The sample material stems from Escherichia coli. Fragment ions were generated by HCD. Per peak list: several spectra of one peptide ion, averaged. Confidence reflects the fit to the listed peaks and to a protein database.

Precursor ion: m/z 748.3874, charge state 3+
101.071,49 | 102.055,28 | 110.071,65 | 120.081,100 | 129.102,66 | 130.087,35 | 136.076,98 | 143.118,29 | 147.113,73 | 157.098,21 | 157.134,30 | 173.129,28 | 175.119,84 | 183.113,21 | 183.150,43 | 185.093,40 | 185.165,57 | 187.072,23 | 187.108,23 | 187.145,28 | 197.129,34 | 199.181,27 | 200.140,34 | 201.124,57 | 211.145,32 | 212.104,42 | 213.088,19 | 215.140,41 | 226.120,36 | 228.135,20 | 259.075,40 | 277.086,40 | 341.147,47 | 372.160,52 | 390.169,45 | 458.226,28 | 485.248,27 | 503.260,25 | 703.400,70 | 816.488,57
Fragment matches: 102.06 is a1+, 129.10 is y1-H2O+, 130.09 is y1-NH3+, 147.11 is y1+, 213.09 is b2-CH4SO+, 259.08 is b2-H2O+, 277.09 is b2+, 341.15 is internal PNE, 372.16 is b3-H2O+, 390.17 is b3+, 485.25 is b4-H2O+, 503.26 is b4+, 703.40 is y7+, 816.49 is y8+
Possible peptides:
  EM(ox)LIADGIDPNELLN(deam)SLAAVK | 0.90
Mods: oxidation on M2 and deamidation on N15
Formula: C97H163N23O35S
Intensity explained: 36%
Cleavages seen: 6 of 20
From protein: DNA-binding protein H-NS (hns, P0ACF8)
Residues the ladder does not order: E1-M2, A5-L13, N15-V20